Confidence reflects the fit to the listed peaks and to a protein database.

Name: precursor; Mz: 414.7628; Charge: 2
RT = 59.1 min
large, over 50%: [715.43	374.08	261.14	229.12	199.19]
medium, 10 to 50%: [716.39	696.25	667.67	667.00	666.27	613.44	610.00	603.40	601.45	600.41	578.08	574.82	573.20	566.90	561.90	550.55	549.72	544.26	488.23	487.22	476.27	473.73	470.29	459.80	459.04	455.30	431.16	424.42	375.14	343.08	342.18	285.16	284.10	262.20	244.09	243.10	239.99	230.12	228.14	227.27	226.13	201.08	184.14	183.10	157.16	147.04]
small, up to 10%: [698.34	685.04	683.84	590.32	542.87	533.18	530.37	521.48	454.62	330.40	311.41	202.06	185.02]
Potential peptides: {"LDILINK": "99%"}
Mods: none | Formula: C38H69N9O11 | Error: -0.7 ppm | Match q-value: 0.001 | Protein match: Elongation factor 4 (lepA, D6GR22) | Precursor neutral mass: 827.511 Da
Interpreted peaks:
y1	147.04
a2	201.08
b2	229.12
y2-H2O	243.10
y2-NH3 or y4^2	244.09
y2	261.14
b3	342.18
b4	455.30
y4-NH3	470.29
y4	487.22
y4+i	488.23
y5	600.41
y5+i	601.45
y6	715.43
y6+i	716.39

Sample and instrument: The sample was prepared from Filifactor alocis. Experimental condition: material: cells; medium: fastidious anaerobe agar; time: 3 days; extract: tryptic digest (PreOmics iST). Protein cleavage by trypsin. Spectra were acquired by HCD fragmentation; the instrument was Orbitrap Fusion. Fragment tolerance: 0.5 m/z.